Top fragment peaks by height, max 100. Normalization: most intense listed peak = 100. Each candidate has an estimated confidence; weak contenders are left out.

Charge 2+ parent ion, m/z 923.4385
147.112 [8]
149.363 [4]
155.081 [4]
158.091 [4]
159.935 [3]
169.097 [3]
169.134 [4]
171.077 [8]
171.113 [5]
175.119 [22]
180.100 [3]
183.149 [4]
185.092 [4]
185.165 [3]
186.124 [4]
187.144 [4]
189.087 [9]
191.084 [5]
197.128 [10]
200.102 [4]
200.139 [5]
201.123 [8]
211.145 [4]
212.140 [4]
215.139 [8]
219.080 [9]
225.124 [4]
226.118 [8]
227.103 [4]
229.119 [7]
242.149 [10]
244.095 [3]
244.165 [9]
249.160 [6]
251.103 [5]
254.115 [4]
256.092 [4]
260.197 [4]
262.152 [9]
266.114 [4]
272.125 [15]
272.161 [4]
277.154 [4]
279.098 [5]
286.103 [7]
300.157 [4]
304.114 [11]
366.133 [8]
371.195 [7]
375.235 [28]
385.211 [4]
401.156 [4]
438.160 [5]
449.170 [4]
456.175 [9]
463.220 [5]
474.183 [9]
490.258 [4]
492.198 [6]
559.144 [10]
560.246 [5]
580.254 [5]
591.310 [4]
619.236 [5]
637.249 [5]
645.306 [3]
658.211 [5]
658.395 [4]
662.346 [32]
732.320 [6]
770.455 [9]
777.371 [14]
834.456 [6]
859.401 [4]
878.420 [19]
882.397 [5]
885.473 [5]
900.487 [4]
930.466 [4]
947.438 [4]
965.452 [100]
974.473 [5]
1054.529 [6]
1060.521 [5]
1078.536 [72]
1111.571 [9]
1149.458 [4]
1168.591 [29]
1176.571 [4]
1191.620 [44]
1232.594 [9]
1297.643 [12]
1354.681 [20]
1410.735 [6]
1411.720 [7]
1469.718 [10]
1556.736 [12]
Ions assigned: 175.12 y1, 262.15 y2, 375.24 y3, 490.26 y4, 591.31 y5, 662.35 y6, 777.37 y7, 878.42 y8, 965.45 y9, 1078.54 y10, 1191.62 y11, 1354.68 y12, 1469.72 y13, 1556.74 y14, 189.09 b2, 492.20 b5, 158.09 y1-NH3, 947.44 y9-H2O, 1060.52 y10-H2O, 171.08 b2-H2O, 272.13 b3-H2O, 474.18 b5-H2O, 637.25 b6-H2O, 201.12 int. IS, 229.12 int. DL, 249.16 int. YL-CO, 251.10 int. N(deam)Y-CO, 277.15 int. YL, 279.10 int. N(deam)Y, 286.10 int. TSN(deam)-H2O, 304.11 int. TSN(deam)
Match: STTSN(deam)YLISTDATDLSR [99%]
Mods: deamidation on N5
Elemental formula: C76H124N20O33
Calculated mass: 1844.8640 Da
Bond coverage: 15 of 16
Neutral mass: 1844.862 Da

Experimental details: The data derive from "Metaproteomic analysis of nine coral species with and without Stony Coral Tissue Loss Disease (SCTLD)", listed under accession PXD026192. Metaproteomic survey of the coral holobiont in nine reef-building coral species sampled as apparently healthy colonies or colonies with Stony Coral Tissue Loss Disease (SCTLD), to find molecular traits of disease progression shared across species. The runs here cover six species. Recorded for this sample: organism: Meandrina meandrites; material: coral nubbin (tissue with skeleton). Proteolytic enzyme: trypsin. MS instrument: Orbitrap Fusion Lumos.